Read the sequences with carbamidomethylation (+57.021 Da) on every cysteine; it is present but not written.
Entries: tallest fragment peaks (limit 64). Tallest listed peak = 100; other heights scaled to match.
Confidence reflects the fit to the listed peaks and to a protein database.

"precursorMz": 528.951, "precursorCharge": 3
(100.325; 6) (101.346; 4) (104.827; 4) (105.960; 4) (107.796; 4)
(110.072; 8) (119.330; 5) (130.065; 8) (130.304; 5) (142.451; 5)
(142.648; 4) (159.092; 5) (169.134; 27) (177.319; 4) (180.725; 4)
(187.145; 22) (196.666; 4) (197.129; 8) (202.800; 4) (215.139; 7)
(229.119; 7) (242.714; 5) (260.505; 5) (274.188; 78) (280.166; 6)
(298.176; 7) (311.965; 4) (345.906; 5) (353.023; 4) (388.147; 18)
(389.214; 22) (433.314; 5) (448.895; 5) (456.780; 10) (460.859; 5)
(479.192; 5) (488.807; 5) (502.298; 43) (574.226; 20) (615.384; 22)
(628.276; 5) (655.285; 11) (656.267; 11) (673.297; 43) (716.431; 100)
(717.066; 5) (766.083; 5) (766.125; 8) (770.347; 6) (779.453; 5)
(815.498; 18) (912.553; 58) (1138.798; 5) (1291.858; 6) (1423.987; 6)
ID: TGNDWVPVTIIDVR - confident
Modifications: none
Chemical formula: C71H113N19O22
Theoretical neutral mass: 1583.8308 Da
Protein match: NEDD4-binding protein 2-like 2 (N4BP2L2, Q92802)
Location: 50-63
Species: Homo sapiens
Precursor neutral mass: 1583.831 Da
Marked peaks:
- 274.188: y2
- 389.214: y3
- 502.298: y4
- 615.384: y5
- 716.431: y6
- 815.498: y7
- 912.553: y8
- 456.780: y8^2
- 388.147: b4
- 574.226: b5
- 673.297: b6
- 770.347: b7
- 655.285: b6-18
- 656.267: b6-17
- 169.134: int VP-28
- 187.145: int TI-28
- 197.129: int VP
- 215.139: int TI
- 229.119: int ID
- 280.166: int PVT-18
- 298.176: int PVT
- 159.092: imm(W)

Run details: The sample was sourced from Homo sapiens. Experimental condition: strain: U2OS; material: cells; method: Q Exactive HF; fraction: F4. Digestion of the proteins employed trypsin. Fragmented by HCD.